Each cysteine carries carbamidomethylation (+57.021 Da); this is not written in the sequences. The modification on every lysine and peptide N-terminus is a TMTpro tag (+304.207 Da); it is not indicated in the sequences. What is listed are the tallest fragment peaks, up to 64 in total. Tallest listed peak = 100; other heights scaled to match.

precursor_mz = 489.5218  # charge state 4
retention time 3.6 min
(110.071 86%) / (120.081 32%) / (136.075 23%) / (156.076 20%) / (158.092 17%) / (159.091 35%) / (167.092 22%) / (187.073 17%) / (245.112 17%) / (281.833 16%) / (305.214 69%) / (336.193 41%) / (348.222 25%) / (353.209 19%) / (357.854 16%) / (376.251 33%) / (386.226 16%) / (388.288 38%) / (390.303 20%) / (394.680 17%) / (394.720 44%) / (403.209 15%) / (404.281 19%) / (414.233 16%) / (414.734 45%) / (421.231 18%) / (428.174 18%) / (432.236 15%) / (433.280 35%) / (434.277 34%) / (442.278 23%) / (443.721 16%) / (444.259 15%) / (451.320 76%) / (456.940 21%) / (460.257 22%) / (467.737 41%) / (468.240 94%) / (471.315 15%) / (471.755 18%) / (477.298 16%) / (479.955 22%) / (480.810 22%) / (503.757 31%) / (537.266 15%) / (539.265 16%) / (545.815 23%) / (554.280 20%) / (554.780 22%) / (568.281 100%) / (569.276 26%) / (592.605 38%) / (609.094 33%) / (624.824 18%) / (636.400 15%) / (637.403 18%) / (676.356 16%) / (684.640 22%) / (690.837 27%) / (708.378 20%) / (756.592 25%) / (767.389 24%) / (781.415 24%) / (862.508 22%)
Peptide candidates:
  HQAFM(+15.99)AELAANK, probability 0.99
Modifications: oxidation on M5; Elemental formula: C74[13C]14H141N19[15N]4O24S; Precursor mass error: -0.5 ppm; Bond coverage: 8 of 11; Source protein: Spectrin beta chain, non-erythrocytic 2 (SPTBN2, O15020); Residues: 1319-1330; Taxon: Homo sapiens; Neutral mass: 1954.058 Da; Order not shown by the fragments: Q2-F4, A10-N11
Annotation:
(110.071 86%) immonium H / (120.081 32%) immonium F / (136.075 23%) none / (156.076 20%) none / (158.092 17%) none / (159.091 35%) none / (167.092 22%) none / (187.073 17%) none / (245.112 17%) none / (281.833 16%) none / (305.214 69%) tag ion / (336.193 41%) none / (348.222 25%) none / (353.209 19%) none / (357.854 16%) none / (376.251 33%) none / (386.226 16%) none / (388.288 38%) none / (390.303 20%) none / (394.680 17%) none / (394.720 44%) b4^2 / (403.209 15%) none / (404.281 19%) none / (414.233 16%) none / (414.734 45%) none / (421.231 18%) none / (428.174 18%) none / (432.236 15%) none / (433.280 35%) none / (434.277 34%) none / (442.278 23%) b1 / (443.721 16%) none / (444.259 15%) none / (451.320 76%) y1 / (456.940 21%) none / (460.257 22%) none / (467.737 41%) none / (468.240 94%) b5^2 / (471.315 15%) none / (471.755 18%) none / (477.298 16%) none / (479.955 22%) none / (480.810 22%) none / (503.757 31%) b6^2 / (537.266 15%) none / (539.265 16%) none / (545.815 23%) none / (554.280 20%) none / (554.780 22%) none / (568.281 100%) b7^2 / (569.276 26%) none / (592.605 38%) none / (609.094 33%) none / (624.824 18%) b8^2 / (636.400 15%) y3 / (637.403 18%) none / (676.356 16%) none / (684.640 22%) none / (690.837 27%) none / (708.378 20%) none / (756.592 25%) none / (767.389 24%) none / (781.415 24%) none / (862.508 22%) none

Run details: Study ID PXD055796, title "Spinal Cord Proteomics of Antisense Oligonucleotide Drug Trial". Origin (species): Homo sapiens. Protease: trypsin. Which instrument and fragmentation? Orbitrap Astral and HCD.